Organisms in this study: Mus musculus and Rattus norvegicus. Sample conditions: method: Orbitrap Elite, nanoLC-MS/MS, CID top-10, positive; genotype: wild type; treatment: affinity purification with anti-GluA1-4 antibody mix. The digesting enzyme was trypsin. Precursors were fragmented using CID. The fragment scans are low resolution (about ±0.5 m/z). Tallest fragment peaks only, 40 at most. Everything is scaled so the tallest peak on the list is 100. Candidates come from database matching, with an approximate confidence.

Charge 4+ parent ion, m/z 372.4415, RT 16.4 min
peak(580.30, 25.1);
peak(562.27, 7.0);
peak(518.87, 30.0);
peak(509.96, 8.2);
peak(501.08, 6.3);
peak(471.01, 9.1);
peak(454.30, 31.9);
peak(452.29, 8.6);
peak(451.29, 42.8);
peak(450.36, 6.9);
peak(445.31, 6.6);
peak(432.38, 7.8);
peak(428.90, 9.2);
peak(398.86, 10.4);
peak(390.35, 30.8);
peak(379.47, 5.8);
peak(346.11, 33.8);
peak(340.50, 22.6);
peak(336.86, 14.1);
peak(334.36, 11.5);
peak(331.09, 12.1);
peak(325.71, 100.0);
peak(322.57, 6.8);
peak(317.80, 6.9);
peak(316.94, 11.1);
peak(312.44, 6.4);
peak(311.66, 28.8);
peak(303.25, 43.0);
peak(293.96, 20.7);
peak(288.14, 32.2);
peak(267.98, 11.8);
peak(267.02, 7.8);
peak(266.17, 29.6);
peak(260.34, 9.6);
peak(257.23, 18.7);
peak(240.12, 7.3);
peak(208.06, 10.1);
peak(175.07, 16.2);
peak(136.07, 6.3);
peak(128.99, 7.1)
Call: RRAEHEQEYIR
Reliability: 0.99
Modifications: none
Molecular formula: C62H99N23O20
Monoisotopic mass: 1485.7437 Da
Precursor error: -4.6 ppm
Measured neutral mass: 1485.737 Da
Residues whose order the peaks leave open: R1-E4, H5-E6
Ions assigned: {"a1+": 128.99, "imm Y": 136.07, "y1+": 175.07, "b4++": 257.23, "y2+": 288.14, "b7+++": 303.25, "b5++ or y7+++": 325.71, "b6++": 390.35, "b7-H2O++": 445.31, "y3+": 451.29, "y3+ isotope": 452.29, "b7++": 454.30, "b8-H2O++": 509.96, "b8++": 518.87, "y4-H2O+": 562.27, "y4+": 580.30}